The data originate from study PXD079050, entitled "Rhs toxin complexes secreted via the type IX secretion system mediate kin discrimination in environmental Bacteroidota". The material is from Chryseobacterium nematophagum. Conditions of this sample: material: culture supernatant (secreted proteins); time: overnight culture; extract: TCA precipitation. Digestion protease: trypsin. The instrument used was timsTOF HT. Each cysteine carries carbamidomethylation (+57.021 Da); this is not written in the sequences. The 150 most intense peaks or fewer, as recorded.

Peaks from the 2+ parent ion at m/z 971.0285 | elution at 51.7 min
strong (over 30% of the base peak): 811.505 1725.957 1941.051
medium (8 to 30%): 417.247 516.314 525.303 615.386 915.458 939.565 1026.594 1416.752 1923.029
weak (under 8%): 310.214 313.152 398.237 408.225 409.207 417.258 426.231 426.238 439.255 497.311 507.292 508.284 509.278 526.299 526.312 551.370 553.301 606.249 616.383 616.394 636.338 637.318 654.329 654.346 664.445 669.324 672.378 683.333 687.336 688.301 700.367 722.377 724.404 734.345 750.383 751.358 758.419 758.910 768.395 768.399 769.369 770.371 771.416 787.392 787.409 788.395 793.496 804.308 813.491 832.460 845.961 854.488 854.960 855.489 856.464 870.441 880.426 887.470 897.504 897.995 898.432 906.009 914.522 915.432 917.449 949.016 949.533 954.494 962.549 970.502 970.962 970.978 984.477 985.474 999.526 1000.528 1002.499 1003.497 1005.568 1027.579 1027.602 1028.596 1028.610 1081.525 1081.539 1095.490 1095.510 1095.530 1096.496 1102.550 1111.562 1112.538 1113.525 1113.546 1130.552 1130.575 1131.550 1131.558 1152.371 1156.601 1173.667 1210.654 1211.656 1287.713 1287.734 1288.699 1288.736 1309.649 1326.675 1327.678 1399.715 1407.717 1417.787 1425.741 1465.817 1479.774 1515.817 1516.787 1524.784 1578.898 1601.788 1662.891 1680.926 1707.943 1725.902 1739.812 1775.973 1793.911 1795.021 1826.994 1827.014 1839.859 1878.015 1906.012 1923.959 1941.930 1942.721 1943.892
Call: NTPIVENFSQPVVVRLE (confident, 99%)
Chemical formula: C87H141N23O27
Theoretical neutral mass: 1940.0367 Da
Error: +2.9 ppm
Explained intensity: 77%
Bond coverage: 15 of 16
Measured neutral mass: 1940.042 Da
Order not shown by the fragments: P11-V12
What each peak is:
int. PIV	310.214
b3	313.152
b4-H2O	408.225
b4-NH3	409.207
y3	417.247
b4	426.238
int. PIVE	439.255
a5	497.311
b5-H2O	507.292
b5-NH3	508.284
y4	516.314
b5	525.303
int. PVVVR	551.370
int. PIVEN	553.301
y5	615.386
y5 13C	616.383
y5 13C	616.394
b6-H2O	636.338
b6-NH3	637.318
b6	654.346
y12-NH3++	700.367
b7-H2O	750.383
b7-NH3	751.358
y13++	758.419
b7	768.395
y7-H2O	793.496
y7	811.505
y15-H2O++	854.488
y15-NH3++	854.960
a8	887.470
b16++	897.504
b8-NH3	898.432
b8	915.458
y8	939.565
b9-H2O	984.477
b9-H2O 13C	985.474
b9	1002.499
b9 13C	1003.497
y9	1026.594
y9 13C	1027.602
y9 13C2	1028.610
a10	1102.550
b10-H2O	1112.538
b10-NH3	1113.525
b10-H2O 13C	1113.546
b10	1130.552
b10 13C	1131.550
b10 13C	1131.558
y10	1173.667
y11	1287.713
b12-NH3	1309.649
b12	1326.675
b12 13C	1327.678
y12-NH3	1399.715
b13-H2O	1407.717
y12	1416.752
b13	1425.741
y13	1515.817
b15-H2O	1662.891
b15	1680.926
y15-H2O	1707.943
y15	1725.957
b16-H2O	1775.973
y16	1826.994
precursor	1941.051